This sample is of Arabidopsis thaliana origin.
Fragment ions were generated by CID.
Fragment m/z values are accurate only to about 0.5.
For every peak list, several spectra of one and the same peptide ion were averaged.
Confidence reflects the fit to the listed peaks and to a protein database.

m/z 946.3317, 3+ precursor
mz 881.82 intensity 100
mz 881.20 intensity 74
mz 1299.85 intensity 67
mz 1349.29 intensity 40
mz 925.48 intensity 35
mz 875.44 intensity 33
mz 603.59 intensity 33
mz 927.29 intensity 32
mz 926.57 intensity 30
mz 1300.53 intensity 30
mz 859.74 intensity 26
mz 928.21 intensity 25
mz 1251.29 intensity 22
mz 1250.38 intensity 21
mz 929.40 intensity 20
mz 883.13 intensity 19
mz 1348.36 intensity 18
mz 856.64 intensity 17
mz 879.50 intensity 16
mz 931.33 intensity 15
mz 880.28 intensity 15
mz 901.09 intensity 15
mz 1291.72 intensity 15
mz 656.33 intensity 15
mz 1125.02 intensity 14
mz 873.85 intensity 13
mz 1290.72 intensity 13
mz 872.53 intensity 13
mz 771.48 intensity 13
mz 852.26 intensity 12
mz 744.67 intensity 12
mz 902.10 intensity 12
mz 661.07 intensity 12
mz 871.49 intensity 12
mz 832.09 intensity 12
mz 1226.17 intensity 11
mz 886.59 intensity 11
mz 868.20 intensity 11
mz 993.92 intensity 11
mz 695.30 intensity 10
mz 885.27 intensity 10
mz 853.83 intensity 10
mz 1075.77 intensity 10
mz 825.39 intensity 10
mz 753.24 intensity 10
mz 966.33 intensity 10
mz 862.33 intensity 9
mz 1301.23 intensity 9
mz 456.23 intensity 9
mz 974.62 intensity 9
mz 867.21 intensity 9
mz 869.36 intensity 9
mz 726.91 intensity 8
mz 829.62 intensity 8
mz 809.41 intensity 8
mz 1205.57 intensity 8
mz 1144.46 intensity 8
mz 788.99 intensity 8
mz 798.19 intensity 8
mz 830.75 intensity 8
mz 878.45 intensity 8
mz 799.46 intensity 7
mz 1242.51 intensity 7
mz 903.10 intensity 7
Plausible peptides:
* (me2)-IFSDVYADS(ph)EDS(ph)DGDDM(ox)DAESHGR (fair, 70%)
* (me2)-IFS(ph)DVY(ph)ADSEDSDGDDM(ox)DAESHGR (speculative, 5%)
* (me2)-IFSDVY(ph)ADSEDS(ph)DGDDM(ox)DAESHGR (speculative, 5%)
The fragments leave the site open.
Fragment ions, taking the likeliest candidate:
456.23: y4+
656.33: y6+
771.48: y7+
1205.57: y11+
603.59: y11++
661.07: y12++
1348.36: y23++
993.92: y18-H3PO4++
788.99: y21-H3PO4+++
1299.85: y23-H3PO4++
853.83: b15-H3PO4++
1226.17: y22-H3PO4++ or b21-H2O++